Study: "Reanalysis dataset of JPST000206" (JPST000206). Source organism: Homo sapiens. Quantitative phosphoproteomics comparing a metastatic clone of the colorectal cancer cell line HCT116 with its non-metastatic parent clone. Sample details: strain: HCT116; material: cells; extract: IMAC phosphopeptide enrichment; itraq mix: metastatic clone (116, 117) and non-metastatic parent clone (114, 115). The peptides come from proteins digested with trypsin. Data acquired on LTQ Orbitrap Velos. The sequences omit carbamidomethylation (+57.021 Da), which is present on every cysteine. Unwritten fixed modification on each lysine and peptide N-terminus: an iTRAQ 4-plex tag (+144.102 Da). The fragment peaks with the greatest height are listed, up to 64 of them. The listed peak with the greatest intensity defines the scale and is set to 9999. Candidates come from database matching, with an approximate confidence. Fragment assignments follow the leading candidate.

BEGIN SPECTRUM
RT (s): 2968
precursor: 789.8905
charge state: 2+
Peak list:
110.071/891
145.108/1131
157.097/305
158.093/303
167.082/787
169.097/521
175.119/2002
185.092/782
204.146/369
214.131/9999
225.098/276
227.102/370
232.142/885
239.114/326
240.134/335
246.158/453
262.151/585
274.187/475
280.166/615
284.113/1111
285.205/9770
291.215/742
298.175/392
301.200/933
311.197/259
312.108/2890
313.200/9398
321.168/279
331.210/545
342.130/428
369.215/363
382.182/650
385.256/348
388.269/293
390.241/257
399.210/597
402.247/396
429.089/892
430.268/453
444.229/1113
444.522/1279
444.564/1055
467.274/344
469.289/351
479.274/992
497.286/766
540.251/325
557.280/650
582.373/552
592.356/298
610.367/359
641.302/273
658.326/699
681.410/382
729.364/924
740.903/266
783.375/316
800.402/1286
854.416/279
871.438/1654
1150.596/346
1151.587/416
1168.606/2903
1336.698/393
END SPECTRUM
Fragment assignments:
110.07: imm(H)
145.11: tag ion
157.10: PS-CO internal
158.09: y1-NH3
167.08: PS-H2O internal
175.12: y1
185.09: PS internal
225.10: HS internal
239.11: TH internal
262.15: y2
280.17: PSI-H2O internal
284.11: a1
298.18: PSI internal
312.11: b1
313.20: b2-H3PO4
369.22: PSIA internal
382.18: y3-NH3
399.21: y3
497.29: b4-H3PO4
540.25: y5-NH3
557.28: y5
610.37: b5-H3PO4
641.30: y6-NH3
658.33: y6
681.41: b6-H3PO4
729.36: y7
740.90: parent-H3PO4^2
783.38: y8-NH3
800.40: y8
854.42: y9-NH3
871.44: y9
1150.60: y12-H2O
1151.59: y12-NH3
1168.61: y12
Top hit: S[+79.9663]VPSIAAATGTHSR - secure
Mods: phosphorylation on S1; Molecular formula: C60[13C]3H108N20[15N]O24P; Cleavages seen: 10 of 13; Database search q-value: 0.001; Protein: Angiomotin-like protein 1 (AMOTL1, Q8IY63); Taxon: Homo sapiens; Order taken from the database: P3-I5, G10-T11